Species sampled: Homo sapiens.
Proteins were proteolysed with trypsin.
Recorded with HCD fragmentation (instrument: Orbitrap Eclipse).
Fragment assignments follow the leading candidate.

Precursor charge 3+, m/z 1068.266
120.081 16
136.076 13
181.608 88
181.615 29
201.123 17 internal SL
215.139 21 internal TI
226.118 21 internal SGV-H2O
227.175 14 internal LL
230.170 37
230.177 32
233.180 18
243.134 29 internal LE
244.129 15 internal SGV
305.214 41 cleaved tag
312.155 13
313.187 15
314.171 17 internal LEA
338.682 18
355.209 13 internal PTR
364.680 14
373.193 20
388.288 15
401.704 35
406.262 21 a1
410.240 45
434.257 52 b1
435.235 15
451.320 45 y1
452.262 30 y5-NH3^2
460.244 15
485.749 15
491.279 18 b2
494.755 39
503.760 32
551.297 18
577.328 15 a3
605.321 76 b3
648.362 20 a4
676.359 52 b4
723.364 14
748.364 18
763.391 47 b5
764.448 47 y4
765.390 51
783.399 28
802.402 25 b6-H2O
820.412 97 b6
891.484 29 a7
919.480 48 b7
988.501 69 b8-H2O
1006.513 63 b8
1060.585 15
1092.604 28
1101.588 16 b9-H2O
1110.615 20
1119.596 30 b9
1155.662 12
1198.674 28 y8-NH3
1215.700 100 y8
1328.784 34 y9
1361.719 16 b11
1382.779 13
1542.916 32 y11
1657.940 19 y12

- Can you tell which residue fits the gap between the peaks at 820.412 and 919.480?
  Peak-to-peak difference 99.068; matches valine (V), residue mass 99.068.

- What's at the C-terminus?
  K (lysine).

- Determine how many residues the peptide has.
  Residues: 25.

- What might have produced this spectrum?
  [TMTpro]-EGNASGVSLLEALDTILPPTRPTDK[TMTpro]
Conf.: 99%
Other candidates: none

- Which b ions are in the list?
  b1, b2, b3, b4, b5, b6, b7, b8, b9 and b11.

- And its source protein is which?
  Elongation factor 1-alpha 2 (EEF1A2, Q05639), residues 220 to 244.

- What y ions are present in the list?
  y1, y4, y8, y9, y11 and y12.